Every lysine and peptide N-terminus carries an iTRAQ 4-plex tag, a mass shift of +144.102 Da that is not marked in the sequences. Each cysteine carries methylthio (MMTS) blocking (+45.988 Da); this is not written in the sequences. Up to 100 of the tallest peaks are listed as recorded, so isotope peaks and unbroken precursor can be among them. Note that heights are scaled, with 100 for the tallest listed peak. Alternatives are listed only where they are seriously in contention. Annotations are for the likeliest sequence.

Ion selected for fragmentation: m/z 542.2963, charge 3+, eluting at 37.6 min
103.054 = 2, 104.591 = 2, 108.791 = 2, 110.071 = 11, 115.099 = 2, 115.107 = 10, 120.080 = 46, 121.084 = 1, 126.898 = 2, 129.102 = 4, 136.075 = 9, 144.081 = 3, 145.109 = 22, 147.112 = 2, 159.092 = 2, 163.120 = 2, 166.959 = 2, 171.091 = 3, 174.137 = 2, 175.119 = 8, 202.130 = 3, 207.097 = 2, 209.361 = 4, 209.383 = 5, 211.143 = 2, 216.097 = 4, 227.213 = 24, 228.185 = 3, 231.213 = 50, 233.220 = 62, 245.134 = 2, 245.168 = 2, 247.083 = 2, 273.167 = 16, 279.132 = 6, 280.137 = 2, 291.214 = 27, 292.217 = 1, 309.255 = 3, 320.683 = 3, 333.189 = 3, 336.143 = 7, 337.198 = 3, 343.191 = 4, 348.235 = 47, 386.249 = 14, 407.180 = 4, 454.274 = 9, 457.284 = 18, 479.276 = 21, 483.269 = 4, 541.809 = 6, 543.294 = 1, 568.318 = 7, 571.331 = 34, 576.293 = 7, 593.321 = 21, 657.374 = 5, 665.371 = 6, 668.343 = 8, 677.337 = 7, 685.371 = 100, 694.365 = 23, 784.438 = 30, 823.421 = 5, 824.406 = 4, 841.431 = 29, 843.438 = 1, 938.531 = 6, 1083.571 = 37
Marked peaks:
291.21 y1
348.24 y2
479.28 y3
593.32 y4
694.37 y5
841.43 y6
273.17 b1
386.25 b2
457.28 b3
571.33 b4
685.37 b5
784.44 b6
576.29 y4-17
677.34 y5-17
823.42 y6-18
824.41 y6-17
668.34 b5-17
657.37 a5
216.10 int(TN)
120.08 F immonium
145.11 intact tag
115.11 reporter
121.08 F immonium M+1
292.22 y1 M+1
Likeliest peptide: QIANNVFTNMGK
Probability correct: 0.99
Formula: C65[13C]6H117N19[15N]2O20S | Calculated monoisotopic mass: 1623.8646 Da | Matched intensity: 60% | Bond coverage: 11 of 11 | Neutral mass: 1623.867 Da

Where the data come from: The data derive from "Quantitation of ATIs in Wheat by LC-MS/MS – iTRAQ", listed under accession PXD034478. Organisms in this study: Triticum aestivum and Triticum turgidum subsp. durum. Sample details: material: wholemeal flour (grain); extract: total extractable protein (50% 1-propanol, Tris-HCl, DTT), tryptic peptides; itraq mix: control cultivar (114, 116) and ATI-silenced line (115, 117). The protein sample was treated with trypsin for digestion. Acquired on Q Exactive HF.